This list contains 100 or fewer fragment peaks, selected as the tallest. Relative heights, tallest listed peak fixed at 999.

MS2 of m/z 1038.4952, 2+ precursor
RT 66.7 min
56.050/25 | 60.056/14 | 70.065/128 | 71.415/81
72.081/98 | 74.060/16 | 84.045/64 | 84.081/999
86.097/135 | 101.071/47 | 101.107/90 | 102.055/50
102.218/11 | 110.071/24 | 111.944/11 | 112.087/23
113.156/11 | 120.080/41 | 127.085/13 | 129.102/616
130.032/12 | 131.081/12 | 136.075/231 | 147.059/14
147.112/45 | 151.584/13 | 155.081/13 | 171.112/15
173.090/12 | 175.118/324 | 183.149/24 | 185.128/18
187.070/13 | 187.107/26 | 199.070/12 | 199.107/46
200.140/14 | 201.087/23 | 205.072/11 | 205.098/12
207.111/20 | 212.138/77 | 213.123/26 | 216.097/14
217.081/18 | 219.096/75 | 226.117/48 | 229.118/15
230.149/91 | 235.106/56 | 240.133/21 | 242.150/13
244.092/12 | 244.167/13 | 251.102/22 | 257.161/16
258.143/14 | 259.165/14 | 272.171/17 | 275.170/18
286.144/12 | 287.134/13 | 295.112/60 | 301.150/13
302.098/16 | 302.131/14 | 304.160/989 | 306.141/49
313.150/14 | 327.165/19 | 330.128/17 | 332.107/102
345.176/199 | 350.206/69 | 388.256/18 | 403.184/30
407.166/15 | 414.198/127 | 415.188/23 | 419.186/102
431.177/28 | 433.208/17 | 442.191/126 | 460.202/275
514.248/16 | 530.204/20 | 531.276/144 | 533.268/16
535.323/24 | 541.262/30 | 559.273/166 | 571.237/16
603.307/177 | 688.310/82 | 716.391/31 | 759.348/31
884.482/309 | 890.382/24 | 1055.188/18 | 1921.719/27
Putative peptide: KTDDVEAMSSQPALALDER
Confidence: confident
Next best: nothing close
Modifications: none
Mass error: -4.0 ppm
Protein match: Microtubule-associated protein 1B (MAP1B, P46821)
Order not fixed by the main ion series: K1-T2, S9-Q11, P12-A13, A15-L16
Marked peaks: [(70.07, "imm(P)"), (72.08, "imm(V)"), (74.06, "imm(T)"), (84.05, "imm(E-H2O)"), (84.08, "imm(K-NH3)"), (86.10, "imm(L/I)"), (101.07, "imm(Q)"), (101.11, "a1"), (102.06, "imm(E)"), (112.09, "imm(R-NH3)"), (173.09, "internal EA-CO"), (175.12, "y1"), (185.13, "internal AL"), (199.07, "internal TD-H2O"), (201.09, "internal EA"), (212.14, "b2-H2O"), (213.12, "b2-NH3"), (216.10, "internal SQ"), (217.08, "internal TD"), (226.12, "internal QP"), (229.12, "internal VE"), (230.15, "b2"), (287.13, "y2-NH3"), (304.16, "y2"), (313.15, "internal SQP"), (327.17, "b3-H2O"), (330.13, "internal DDV"), (332.11, "internal TDD"), (345.18, "b3"), (419.19, "y3"), (431.18, "internal TDDV"), (442.19, "b4-H2O"), (460.20, "b4"), (531.28, "a5"), (541.26, "b5-H2O"), (559.27, "b5"), (603.31, "y5"), (688.31, "b6"), (716.39, "y6"), (759.35, "b7"), (884.48, "y8"), (890.38, "b8")]

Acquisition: Organism(s): Homo sapiens. Sample conditions: strain: SH-SY5Y; material: cell lysate tryptic digest (pooled, untreated cells); treatment: none (unconverted control digest); dose: none. Protease used: trypsin. Recorded on Q Exactive.